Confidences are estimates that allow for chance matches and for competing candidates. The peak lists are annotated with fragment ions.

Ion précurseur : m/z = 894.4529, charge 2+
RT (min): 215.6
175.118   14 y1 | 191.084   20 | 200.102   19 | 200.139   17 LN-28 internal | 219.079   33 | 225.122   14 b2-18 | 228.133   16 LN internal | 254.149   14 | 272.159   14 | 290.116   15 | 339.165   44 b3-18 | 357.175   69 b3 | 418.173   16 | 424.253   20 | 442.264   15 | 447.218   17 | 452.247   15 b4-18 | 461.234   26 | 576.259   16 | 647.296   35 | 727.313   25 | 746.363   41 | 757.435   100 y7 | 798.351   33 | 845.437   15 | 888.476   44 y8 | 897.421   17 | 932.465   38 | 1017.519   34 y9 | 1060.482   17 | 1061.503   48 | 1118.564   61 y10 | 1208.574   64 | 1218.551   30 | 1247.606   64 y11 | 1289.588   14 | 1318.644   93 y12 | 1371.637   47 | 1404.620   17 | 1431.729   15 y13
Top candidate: ELNIAETEMPGLMALR, very strong
Mods: none
Theoretical neutral mass: 1786.8957 Da
Error: -2.5 ppm
Cleavages seen: 8 of 15
Stretches of unproven order: E1-N3, P10-L15

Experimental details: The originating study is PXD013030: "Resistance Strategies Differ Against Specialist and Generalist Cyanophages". Digestion was done with trypsin. Instrument: Q Exactive; fragmentation: HCD.